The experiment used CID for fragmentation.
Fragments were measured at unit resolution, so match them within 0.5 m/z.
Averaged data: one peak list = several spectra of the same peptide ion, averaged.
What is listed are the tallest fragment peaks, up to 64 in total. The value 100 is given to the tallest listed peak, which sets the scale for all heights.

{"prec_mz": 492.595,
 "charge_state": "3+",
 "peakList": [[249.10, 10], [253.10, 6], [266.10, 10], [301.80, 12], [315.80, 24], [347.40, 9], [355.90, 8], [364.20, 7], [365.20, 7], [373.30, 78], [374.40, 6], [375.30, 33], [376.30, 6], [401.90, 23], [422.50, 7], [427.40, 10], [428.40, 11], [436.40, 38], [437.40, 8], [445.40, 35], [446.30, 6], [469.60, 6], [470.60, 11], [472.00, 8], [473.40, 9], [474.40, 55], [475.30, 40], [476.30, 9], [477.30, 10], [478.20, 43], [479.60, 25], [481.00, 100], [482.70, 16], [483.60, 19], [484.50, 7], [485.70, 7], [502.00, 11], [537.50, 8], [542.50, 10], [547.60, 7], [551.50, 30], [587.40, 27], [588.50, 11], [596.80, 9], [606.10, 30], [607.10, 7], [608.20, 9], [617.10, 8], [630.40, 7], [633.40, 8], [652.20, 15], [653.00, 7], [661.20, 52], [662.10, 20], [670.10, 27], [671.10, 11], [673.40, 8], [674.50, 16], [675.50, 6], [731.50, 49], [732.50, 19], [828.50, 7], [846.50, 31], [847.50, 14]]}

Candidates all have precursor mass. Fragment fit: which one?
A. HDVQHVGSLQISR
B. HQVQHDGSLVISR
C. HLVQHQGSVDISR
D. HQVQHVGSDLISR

The answer is B, HQVQHDGSLVISR. Totals of matched b and y ions: 6 for A, 18 for B, 5 for C and 13 for D.

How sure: confident
Annotation: 266.10 = b_2+, 315.80 = b_5++, 364.20 = b_6-H2O++, 373.30 = b_6++, 375.30 = y_3+, 376.30 = y_3+ isotope, 401.90 = b_7++, 436.40 = b_8-H2O++, 445.40 = b_8++, 474.40 = y_4+, 502.00 = b_9++, 542.50 = b_10-H2O++, 551.50 = b_10++, 587.40 = y_5+, 588.50 = y_5+ isotope, 606.10 = y_11++, 608.20 = b_11++, 630.40 = b_5+, 670.10 = y_12++, 674.50 = y_6+, 675.50 = y_6+ isotope, 731.50 = y_7+, 732.50 = y_7+ isotope, 828.50 = y_8-H2O+, 846.50 = y_8+, 847.50 = y_8+ isotope